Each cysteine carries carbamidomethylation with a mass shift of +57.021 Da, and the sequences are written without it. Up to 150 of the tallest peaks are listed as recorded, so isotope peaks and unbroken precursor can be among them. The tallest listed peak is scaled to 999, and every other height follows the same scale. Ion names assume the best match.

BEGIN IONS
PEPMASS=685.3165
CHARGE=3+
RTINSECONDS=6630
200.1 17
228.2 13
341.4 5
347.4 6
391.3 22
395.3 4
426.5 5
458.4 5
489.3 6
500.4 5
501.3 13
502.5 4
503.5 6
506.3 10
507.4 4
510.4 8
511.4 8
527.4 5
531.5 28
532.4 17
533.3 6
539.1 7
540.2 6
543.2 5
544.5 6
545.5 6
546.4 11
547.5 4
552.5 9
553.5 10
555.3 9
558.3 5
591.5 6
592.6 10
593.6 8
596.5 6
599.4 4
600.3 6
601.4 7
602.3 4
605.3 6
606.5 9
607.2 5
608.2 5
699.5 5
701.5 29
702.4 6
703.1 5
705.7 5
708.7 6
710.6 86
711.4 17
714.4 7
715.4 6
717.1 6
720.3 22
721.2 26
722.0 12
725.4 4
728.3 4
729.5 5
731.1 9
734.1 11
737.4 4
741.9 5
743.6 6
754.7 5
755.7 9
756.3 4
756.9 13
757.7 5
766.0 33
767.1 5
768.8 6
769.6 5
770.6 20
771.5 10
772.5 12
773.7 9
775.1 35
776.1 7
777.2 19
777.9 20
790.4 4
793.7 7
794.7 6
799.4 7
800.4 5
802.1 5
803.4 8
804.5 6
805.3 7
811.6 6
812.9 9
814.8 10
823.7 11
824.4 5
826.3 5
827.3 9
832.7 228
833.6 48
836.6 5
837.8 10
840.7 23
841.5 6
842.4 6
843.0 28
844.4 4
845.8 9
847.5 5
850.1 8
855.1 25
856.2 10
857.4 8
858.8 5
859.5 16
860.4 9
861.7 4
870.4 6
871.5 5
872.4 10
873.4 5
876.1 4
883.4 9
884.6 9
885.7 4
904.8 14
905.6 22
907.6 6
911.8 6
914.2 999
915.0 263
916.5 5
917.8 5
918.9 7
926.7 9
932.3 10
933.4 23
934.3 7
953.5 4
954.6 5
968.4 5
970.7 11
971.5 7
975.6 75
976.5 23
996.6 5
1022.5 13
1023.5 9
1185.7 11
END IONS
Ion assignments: 710.6: y11++; 775.1: y12++; 832.7: y13++; 914.2: y14++; 391.3: b3; 766.0: y12-H2O++
Potential peptides:
#1 NLYDEPHYYSALSYYR | confident, 99%
Elemental formula: C96H128N22O29
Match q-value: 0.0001
Protein: Uncharacterized protein (pilF, Q6MGU2)
Observed mass: 2052.928 Da
Stretches of unproven order: N1-L2, P6-R16

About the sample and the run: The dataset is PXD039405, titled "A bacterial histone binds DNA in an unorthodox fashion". Sample conditions: organism: Bdellovibrio bacteriovorus; material: cells; extract: sucrose gradient top fraction (soluble cytosolic proteins); method: LTQ Orbitrap Velos, CID, 120 min stepped gradient. Digestion of the proteins employed trypsin. Ion dissociation was performed by CID. Low-resolution MS/MS; allow 0.5 m/z on fragment masses.